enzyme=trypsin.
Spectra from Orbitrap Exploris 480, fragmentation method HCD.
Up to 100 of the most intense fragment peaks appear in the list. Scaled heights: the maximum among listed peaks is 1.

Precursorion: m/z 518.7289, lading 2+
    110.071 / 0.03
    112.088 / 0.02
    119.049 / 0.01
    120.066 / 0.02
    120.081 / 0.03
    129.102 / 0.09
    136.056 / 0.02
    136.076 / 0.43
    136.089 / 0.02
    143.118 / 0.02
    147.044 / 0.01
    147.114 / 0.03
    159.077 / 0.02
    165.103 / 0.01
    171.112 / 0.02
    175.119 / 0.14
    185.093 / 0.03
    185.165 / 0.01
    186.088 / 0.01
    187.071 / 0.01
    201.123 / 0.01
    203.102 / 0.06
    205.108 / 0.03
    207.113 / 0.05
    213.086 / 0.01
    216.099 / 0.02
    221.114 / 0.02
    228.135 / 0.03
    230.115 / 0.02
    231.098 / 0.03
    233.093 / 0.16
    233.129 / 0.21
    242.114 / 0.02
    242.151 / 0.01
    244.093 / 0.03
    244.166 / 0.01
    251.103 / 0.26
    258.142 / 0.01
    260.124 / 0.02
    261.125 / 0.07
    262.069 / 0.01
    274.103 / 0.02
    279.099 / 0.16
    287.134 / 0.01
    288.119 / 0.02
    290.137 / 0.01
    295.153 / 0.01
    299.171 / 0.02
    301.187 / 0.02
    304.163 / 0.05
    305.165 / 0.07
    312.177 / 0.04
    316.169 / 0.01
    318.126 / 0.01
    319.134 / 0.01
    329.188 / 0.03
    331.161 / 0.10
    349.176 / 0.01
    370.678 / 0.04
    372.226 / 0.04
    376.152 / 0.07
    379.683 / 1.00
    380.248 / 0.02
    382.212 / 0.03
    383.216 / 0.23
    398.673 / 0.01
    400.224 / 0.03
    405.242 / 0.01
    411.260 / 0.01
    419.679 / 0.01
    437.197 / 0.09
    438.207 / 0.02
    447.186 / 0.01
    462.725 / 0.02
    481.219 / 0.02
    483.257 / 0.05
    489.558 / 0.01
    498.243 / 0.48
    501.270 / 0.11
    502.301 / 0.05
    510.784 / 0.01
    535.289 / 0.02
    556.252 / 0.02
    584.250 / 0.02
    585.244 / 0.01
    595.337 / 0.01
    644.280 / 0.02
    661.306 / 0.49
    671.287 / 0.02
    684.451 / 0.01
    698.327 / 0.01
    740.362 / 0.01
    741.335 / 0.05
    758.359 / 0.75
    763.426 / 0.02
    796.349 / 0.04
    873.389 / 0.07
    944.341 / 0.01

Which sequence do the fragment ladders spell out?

The 2+ precursor ion, m/z 518.7289, has neutral mass 1035.443 Da.

y series, read from the C-terminus, starting from water plus a proton (19.018):
y1 175.119: +156.101 = R
y2 312.177: +137.058 = H
y3 383.216: +71.039 = A
y4 498.243: +115.027 = D
y5 661.306: +163.063 = Y
y6 758.359: +97.053 = P
y7 873.389: +115.030 = D
Going from the last y ion to the whole peptide (MH+): 163.06 = Y

b fragments, read from the N-terminus, starting with one proton (1.007):
b2 279.099: +278.092 = perhaps D + Y, or F + M, or M + M(+15.99) (order unknown)
b3 376.152: +97.053 = P

The spectrum is assigned to YDPYDAHR, calculated mass 1035.441 Da.

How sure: 0.99
Annotated peaks: y1 +R at 175.119 | y2 +H at 312.177 | y3 +A at 383.216 | y4 +D at 498.243 | y5 +Y at 661.306 | y6 +P at 758.359 | y6(2+) at 379.683 | y7 +D at 873.389 | y7(2+) at 437.197 | b2 +YD at 279.099 | b3 +P at 376.152 | y2-NH3 at 295.153 | y4-NH3 at 481.219 | y5-NH3 at 644.280 | y6-NH3 at 741.335 | y6-H2O(2+) at 370.678 | a2 at 251.103 | internal DA-CO at 159.077 | internal DP-CO at 185.093 | internal DA at 187.071 | internal DP at 213.086 | internal PY-CO at 233.129 | internal PY at 261.125 | internal PYDA at 447.186 | internal PYDAH at 584.250 | imm(H) at 110.071 | imm(R-NH3) at 112.088 | imm(Y) at 136.076